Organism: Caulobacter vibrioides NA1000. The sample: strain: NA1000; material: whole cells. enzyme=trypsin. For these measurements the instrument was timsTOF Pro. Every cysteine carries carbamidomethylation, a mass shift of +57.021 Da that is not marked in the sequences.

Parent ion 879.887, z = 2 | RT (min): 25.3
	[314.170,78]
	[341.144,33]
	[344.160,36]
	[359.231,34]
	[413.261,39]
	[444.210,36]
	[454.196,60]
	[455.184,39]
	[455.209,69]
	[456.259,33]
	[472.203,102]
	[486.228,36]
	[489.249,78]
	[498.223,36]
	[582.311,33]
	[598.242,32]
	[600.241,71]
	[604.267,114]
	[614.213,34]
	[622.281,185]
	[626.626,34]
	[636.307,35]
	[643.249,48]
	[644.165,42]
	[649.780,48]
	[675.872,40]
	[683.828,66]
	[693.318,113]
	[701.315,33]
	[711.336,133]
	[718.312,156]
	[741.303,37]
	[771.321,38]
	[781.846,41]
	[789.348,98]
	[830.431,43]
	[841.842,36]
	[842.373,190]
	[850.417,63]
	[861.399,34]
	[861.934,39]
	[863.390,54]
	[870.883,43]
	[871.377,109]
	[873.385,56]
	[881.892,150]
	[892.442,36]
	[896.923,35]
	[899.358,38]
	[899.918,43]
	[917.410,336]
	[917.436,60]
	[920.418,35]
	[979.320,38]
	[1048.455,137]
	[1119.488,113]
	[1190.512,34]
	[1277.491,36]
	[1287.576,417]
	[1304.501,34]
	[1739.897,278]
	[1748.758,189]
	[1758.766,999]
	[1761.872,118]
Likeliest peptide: ELGGDPAAMGAANDQDAR, 99%
Mods: none; Calculated monoisotopic mass: 1757.7639 Da; Bond coverage: 9 of 17; Protein: Enoyl-CoA hydratase/isomerase family (CCNA_01794, A0A0H3C7F5); Residues: 66-83; Organism: Caulobacter vibrioides; Residues the ladder does not order: E1-D5, G10-A11, Q15-R18
Matched peaks:
341.144 int(GDPA)
344.160 y3-NH3
444.210 a5
454.196 b5-H2O
472.203 b5
489.249 y4
604.267 y5
622.281 b7-H2O
693.318 b8-H2O
711.336 b8
718.312 y6
789.348 y7
842.373 b9
870.883 p-H2O²⁺
871.377 p-NH3²⁺
917.410 y9
1048.455 y10
1119.488 y11
1190.512 y12
1287.576 y13
1758.766 p